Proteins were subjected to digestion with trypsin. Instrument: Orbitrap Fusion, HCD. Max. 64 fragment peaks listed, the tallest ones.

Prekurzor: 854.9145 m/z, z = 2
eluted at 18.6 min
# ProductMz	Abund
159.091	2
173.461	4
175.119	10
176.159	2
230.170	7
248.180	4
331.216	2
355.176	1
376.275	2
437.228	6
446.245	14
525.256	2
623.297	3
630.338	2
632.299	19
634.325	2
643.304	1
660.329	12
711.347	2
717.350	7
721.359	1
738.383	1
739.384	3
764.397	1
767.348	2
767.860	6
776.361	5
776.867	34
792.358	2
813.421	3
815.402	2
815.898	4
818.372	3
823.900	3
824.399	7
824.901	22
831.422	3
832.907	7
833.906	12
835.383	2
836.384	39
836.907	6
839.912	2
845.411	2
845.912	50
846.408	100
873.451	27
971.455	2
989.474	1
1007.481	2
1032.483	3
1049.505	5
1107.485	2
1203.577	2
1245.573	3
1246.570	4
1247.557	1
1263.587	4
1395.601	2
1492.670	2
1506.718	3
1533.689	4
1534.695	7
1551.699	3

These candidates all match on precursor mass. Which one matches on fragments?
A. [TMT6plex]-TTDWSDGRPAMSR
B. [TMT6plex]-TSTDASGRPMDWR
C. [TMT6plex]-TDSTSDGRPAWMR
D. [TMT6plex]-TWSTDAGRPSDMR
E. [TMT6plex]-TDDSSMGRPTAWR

Select C ([TMT6plex]-TDSTSDGRPAWMR). For the b and y ions, the match counts are 5 for A, 5 for B, 14 for C, 4 for D and 8 for E.

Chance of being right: 99%
Interpreted peaks:
y1: 175.119
y5: 660.329
y7: 873.451
y7^2: 437.228
y11: 1263.587
y11^2: 632.299
b1: 331.216
b2: 446.245
b4: 634.325
b5: 721.359
b6: 836.384
b8: 1049.505
b8^2: 525.256
b12^2: 767.860
y5-NH3: 643.304
y8-NH3: 971.455
y11-H2O: 1245.573
y11-NH3: 1246.570
y11-H2O^2: 623.297
b6-H2O: 818.372
b8-NH3: 1032.483
precursor-H2O^2: 845.912
precursor-NH3^2: 846.408
internal PAW: 355.176
imm(W): 159.091
whole tag: 230.170